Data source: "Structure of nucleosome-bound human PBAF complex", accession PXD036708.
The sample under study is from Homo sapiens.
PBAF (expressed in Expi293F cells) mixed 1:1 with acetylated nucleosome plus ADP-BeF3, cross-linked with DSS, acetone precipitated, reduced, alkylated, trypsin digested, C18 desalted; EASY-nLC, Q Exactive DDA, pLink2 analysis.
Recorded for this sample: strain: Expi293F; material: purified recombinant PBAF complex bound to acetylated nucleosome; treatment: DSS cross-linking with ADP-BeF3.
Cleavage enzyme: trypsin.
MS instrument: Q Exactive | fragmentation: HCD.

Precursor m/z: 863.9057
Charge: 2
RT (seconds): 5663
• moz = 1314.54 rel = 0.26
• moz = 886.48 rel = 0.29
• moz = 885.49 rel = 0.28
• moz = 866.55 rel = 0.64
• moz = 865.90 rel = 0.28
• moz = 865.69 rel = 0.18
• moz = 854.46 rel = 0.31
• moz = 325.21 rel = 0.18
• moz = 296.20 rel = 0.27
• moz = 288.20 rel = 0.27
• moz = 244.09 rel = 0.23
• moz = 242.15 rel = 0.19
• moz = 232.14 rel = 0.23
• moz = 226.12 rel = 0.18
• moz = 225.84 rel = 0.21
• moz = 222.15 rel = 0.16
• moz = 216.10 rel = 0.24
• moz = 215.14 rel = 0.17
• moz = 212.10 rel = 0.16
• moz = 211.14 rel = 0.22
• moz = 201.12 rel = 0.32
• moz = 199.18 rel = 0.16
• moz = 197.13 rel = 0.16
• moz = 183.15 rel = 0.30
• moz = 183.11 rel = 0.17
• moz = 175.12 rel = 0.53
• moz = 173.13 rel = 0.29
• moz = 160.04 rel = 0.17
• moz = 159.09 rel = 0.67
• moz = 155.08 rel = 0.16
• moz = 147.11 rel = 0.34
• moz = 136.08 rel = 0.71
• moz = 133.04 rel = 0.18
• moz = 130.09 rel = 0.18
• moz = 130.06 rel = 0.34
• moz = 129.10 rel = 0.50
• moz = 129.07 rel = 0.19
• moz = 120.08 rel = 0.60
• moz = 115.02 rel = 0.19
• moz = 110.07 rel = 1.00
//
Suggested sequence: ISLVDQFEWDMSEK 50%; else other 50%
Marked peaks: 159.09 (imm. W), 120.08 (imm. F), 129.10 (y1-18), 147.11 (y1), 201.12 (b2), 173.13 (a2), 296.20 (b3-18), 1314.54 (y10), 130.09 (y1-17), 183.11 (b2-18)